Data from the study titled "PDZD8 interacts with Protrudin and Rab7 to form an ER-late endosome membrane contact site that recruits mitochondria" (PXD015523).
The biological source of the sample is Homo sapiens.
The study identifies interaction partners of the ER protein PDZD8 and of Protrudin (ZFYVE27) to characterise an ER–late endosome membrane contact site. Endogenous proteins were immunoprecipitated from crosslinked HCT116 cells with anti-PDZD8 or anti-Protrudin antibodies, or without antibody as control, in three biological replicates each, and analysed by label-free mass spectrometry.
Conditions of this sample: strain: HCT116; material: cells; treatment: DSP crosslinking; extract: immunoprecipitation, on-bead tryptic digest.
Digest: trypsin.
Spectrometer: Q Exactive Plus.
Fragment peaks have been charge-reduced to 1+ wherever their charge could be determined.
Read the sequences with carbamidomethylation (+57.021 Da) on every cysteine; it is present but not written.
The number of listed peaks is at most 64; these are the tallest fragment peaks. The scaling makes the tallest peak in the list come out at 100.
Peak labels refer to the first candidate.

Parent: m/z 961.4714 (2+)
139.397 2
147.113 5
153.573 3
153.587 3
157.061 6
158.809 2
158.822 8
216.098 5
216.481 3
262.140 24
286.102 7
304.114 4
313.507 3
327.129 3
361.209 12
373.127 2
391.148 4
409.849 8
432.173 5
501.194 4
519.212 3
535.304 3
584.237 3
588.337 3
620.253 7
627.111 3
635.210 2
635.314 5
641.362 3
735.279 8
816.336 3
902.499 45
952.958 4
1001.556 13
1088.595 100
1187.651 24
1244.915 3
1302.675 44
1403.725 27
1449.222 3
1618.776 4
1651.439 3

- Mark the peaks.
  * 147.113 = y1
* 157.061 = b2-H2O
* 216.098 = int. SQ
* 262.140 = y2
* 286.102 = b3-H2O
* 304.114 = b3
* 361.209 = y3
* 391.148 = b4
* 432.173 = int. SESQ
* 501.194 = b5-H2O
* 519.212 = b5
* 588.337 = y5
* 620.253 = b6
* 735.279 = b7
* 816.336 = b8-H2O
* 902.499 = y8
* 952.958 = precursor-NH3^2
* 1001.556 = y9
* 1088.595 = y10
* 1187.651 = y11
* 1302.675 = y12
* 1403.725 = y13

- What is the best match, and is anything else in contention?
  SSESQTDVSVSNLNLVDK [99%]

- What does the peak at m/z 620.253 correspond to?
  You are looking at b6 at m/z 620.253, which corresponds to the first 6 residues (SSESQT), charge 1+.

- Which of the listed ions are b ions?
  b3, b4, b5, b6 and b7.